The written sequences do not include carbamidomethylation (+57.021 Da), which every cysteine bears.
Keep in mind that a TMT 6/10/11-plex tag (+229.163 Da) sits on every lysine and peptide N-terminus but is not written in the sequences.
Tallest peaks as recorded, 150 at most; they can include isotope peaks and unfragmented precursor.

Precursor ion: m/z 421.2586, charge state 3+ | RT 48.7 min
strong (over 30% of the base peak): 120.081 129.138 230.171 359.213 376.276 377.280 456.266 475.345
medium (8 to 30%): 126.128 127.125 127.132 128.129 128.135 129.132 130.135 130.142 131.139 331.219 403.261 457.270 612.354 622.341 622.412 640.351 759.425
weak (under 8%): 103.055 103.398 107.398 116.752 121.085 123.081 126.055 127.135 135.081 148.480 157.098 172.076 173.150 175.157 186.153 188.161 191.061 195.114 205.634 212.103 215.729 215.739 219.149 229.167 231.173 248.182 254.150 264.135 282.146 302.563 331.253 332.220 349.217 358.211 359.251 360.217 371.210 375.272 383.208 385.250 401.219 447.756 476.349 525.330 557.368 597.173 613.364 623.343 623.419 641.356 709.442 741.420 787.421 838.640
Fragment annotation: 120.081 -> imm(F); 121.085 -> imm(F) M+1; 126.128 -> tag reporter; 127.125 -> tag reporter; 127.132 -> tag reporter; 127.135 -> tag reporter; 128.129 -> tag reporter; 128.135 -> tag reporter; 129.132 -> tag reporter; 129.138 -> tag reporter; 130.135 -> tag reporter; 130.142 -> tag reporter; 131.139 -> tag reporter; 195.114 -> int(PP); 230.171 -> whole tag; 231.173 -> whole tag M+1; 264.135 -> int(PPS-H2O); 282.146 -> int(PPS); 331.219 -> a(1)+; 332.220 -> a(1)+ M+1; 359.213 -> b(1)+; 359.251 -> y(1)-NH3+; 360.217 -> b(1)+ M+1; 376.276 -> y(1)+; 377.280 -> y(1)+ M+1; 456.266 -> b(2)+; 457.270 -> b(2)+ M+1; 475.345 -> y(2)+; 476.349 -> y(2)+ M+1; 612.354 -> a(4)+; 622.341 -> b(4)-H2O+; 622.412 -> y(3)+; 623.343 -> b(4)-H2O+ M+1; 623.419 -> y(3)+ M+1; 640.351 -> b(4)+; 641.356 -> b(4)+ M+1; 709.442 -> y(4)+; 759.425 -> a(5)+; 787.421 -> b(5)+
Top candidate: EPPSFVK
Match confidence: 99%
PTMs: only the fixed ones
Formula: C54[13C]8H98N10[15N]2O15
Calculated mass: 1260.7484 Da
Bonds covered: 6 of 6
Protein match: Titin (Ttn, A2ASS6)
Measured neutral mass: 1260.754 Da

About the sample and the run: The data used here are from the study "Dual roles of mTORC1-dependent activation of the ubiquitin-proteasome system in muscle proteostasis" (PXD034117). Biological source: Mus musculus. Experimental condition: material: skeletal muscle. enzyme=trypsin. Instrument: Q Exactive HF.